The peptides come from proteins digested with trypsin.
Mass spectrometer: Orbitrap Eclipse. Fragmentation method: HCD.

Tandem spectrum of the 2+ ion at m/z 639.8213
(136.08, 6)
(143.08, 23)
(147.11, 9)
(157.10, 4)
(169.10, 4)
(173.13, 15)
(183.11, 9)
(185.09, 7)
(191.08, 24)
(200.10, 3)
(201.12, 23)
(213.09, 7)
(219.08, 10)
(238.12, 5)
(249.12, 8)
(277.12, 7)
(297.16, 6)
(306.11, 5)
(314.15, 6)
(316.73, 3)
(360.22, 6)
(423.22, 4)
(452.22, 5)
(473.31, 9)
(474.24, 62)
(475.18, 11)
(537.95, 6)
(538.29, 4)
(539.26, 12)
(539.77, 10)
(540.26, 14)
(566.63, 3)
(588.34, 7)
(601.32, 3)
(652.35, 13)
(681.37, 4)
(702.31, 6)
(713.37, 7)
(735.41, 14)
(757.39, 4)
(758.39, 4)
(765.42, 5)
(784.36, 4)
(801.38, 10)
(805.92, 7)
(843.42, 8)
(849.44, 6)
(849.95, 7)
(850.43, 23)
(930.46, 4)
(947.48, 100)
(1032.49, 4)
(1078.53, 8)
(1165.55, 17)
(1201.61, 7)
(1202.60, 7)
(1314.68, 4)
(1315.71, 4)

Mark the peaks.
y8 947.48, y8(2+) 474.24, int SM-CO 191.08, y7 850.43, b2 201.12, y10 1165.55, a2 173.13, y6 735.41, int PDFD 475.18, int SM 219.08, y9(2+) 539.77, y1 147.11, y4 473.31, b2-H2O 183.11, y9 1078.53, int PD-CO 185.09, int PD 213.09, y5 588.34, b3-H2O 314.15, int PDFDLN 702.31, y3 360.22, y8-NH3 930.46

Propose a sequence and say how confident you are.
ISMPDFDLNVK [very strong, 99%]

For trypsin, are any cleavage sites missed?
None were missed.

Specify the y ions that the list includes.
y1, y3, y4, y5, y6, y7, y8, y9 and y10.

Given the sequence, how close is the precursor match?
Theoretical m/z = 639.8236, thus error = -3.5 ppm.

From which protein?
Neuroblast differentiation-associated protein AHNAK isoform X20 (Ahnak, A0A9J7GVT0), residues 3034 to 3044 (shared; other genes: 1).